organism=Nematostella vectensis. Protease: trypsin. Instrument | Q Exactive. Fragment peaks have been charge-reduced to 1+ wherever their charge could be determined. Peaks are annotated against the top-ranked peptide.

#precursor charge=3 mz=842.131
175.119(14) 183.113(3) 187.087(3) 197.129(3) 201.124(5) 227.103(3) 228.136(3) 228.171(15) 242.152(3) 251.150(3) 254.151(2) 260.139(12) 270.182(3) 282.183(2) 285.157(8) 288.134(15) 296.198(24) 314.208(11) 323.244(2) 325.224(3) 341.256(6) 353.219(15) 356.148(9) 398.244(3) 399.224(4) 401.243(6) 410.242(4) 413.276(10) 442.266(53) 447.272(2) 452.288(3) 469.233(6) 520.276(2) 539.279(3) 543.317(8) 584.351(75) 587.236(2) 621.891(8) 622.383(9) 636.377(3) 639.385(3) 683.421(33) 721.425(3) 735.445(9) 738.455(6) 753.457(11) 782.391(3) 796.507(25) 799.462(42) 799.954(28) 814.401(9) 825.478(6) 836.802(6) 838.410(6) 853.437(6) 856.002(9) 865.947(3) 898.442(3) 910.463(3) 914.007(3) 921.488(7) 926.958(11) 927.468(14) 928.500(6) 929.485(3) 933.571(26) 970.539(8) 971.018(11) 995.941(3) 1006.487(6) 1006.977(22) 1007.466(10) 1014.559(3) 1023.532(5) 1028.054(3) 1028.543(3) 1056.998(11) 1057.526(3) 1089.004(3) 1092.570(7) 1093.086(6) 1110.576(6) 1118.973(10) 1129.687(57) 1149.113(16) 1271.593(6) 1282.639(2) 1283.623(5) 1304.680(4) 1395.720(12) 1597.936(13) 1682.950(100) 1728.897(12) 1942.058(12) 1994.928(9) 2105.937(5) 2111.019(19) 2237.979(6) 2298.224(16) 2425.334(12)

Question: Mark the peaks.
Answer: 175.119 is y1, 584.351 is y5, 683.421 is y6, 796.507 is y7, 933.571 is y8, 1129.687 is y10, 621.891 is y11++, 1597.936 is y14, 799.462 is y14++, 856.002 is y15++, 970.539 is y17++, 1028.054 is y18++, 1092.570 is y19++, 1149.113 is y20++, 2425.334 is y21, 228.171 is b2, 341.256 is b3, 814.401 is b7, 927.468 is b8, 1282.639 is b11, 1395.720 is b12, 1728.897 is b15, 921.488 is b16++, 971.018 is b17++, 323.244 is b3-H2O, 452.288 is b4-H2O, 910.463 is b8-NH3, 197.129 is internal PV, 227.103 is internal PE, 251.150 is internal HL, 356.148 is internal PEE, 410.242 is internal PPSK, 447.272 is internal LPVH, 469.233 is internal IPEE

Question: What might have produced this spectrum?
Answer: VKLEDNDIPEELPVHLVPPSKR (prob. 0.99)

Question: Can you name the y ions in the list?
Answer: y1, y5, y6, y7, y8, y10, y11, y14, y15, y17, y18, y19, y20 and y21.